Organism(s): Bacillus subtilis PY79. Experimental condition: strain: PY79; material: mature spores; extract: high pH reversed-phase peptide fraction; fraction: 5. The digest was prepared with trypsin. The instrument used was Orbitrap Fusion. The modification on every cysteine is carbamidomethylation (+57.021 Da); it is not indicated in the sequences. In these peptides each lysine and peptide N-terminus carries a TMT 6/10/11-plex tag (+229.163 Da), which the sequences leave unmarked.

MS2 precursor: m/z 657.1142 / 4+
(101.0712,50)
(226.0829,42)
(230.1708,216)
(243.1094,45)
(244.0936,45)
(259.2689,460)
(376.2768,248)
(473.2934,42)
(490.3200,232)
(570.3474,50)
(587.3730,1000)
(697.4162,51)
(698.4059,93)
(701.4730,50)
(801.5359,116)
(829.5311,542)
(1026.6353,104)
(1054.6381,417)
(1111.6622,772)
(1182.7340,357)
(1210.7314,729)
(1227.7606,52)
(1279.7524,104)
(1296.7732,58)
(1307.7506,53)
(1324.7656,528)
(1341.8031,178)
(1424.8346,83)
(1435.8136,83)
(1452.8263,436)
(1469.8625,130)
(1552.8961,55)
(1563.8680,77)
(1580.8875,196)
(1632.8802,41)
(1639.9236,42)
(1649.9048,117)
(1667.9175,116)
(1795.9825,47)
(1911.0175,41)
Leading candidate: NKQPQGVNQQSAGN(deam)QPNK (moderate); or NKQPQGVNQQSAGNQPNK as its M+1 isotope (very weak)
Either deamidation, or the instrument picked a heavier isotope.
Protein: Translation initiation factor IF-2 (infB, P17889)
Protein's organism: Bacillus subtilis
Marked peaks (best match):
101.07 imm. Q
230.17 cleaved tag
243.11 internal-NQ
244.09 internal-N(deam)Q
376.28 y1
473.29 y2-NH3
490.32 y2
570.35 y3-NH3
587.37 y3
697.42 y4-H2O
698.41 y4-NH3
701.47 b2
801.54 a3
829.53 b3
1054.64 b5
1111.66 b6
1182.73 a7
1210.73 b7
1296.77 a8
1307.75 b8-NH3
1324.77 b8
1424.83 a9
1435.81 b9-NH3
1452.83 b9
1552.90 a10
1563.87 b10-NH3
1580.89 b10
1639.92 a11
1649.90 b11-H2O
1667.92 b11
1795.98 b13
1911.02 b14